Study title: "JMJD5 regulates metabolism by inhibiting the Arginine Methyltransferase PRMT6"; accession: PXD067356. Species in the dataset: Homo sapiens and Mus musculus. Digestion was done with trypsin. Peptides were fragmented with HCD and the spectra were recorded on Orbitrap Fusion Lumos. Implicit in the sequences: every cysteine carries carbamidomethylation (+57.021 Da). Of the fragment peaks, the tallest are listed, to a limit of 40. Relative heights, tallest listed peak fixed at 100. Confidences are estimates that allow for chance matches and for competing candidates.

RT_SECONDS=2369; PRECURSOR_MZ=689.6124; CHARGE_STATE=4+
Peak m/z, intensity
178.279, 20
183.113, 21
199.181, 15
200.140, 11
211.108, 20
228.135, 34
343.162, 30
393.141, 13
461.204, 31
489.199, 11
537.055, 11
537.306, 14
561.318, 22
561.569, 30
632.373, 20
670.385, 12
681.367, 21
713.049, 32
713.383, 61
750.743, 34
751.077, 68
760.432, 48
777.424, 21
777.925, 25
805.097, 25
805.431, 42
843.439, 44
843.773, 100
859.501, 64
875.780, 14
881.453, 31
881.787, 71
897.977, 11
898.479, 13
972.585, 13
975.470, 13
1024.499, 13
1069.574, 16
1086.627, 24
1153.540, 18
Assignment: LNDYLWRGPSPNQQNIVQSLREK
Match probability: 99%
Monoisotopic mass: 2754.4202 Da | Bonds covered: 12 of 22
Ions assigned:
  200.14 a2
  211.11 b2-NH3
  228.14 b2
  343.16 b3
  393.14 int(NDY)
  489.20 b4-NH3
  632.37 y5
  713.05 y18+++
  713.38 y18+++ 13C
  750.74 y19+++
  751.08 y19+++ 13C
  760.43 y6
  777.42 y13++
  777.93 y13++ 13C
  805.10 y20+++
  805.43 y20+++ 13C
  843.44 y21+++
  843.77 y21+++ 13C
  859.50 y7
  881.45 y22+++
  881.79 y22+++ 13C
  897.98 y16++
  898.48 y16++ 13C
  972.59 y8
  1086.63 y9